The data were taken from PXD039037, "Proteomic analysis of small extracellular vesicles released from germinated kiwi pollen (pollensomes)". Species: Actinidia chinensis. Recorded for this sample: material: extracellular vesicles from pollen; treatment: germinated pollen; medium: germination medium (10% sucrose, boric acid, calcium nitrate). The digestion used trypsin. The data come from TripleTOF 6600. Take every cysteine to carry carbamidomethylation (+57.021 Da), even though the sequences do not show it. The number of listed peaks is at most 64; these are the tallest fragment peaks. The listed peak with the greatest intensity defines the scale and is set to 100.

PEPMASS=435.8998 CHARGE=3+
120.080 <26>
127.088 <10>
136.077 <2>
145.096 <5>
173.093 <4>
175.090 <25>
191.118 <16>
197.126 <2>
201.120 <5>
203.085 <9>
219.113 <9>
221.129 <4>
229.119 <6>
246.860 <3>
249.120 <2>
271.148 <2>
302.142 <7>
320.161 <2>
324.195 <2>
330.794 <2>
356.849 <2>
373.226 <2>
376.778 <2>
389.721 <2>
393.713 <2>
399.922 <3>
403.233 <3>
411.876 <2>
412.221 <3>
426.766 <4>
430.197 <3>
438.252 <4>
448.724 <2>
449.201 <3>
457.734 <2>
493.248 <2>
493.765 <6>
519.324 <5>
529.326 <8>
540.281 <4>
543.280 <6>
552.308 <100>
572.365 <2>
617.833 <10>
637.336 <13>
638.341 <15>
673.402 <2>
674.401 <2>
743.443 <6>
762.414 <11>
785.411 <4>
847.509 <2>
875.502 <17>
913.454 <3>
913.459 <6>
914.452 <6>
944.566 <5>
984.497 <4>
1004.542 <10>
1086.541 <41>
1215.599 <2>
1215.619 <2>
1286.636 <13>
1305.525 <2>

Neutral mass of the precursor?
Computed: 1304.678 Da. Method: (m/z − 1.00728) × 3.

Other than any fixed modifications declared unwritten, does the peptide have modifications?
Modifications to report: none.

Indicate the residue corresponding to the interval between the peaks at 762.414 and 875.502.
The step is 113.088; leucine or isoleucine (L/I) has residue mass 113.084 and matches it.

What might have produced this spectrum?
AMVELDGAPFKK (near certain, 99%)

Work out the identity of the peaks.
519.324 y4; 324.195 y6++ +GA; 762.414 y7 +D; 875.502 y8 +L; 438.252 y8++; 1004.542 y9 +E; 552.308 y10++ +V; 617.833 y11++ +M; 412.221 y11+++; 203.085 b2 +AM; 493.765 y9-H2O++; 175.090 a2; 229.119 internal-VE; 373.226 internal-PFK; 120.080 immonium F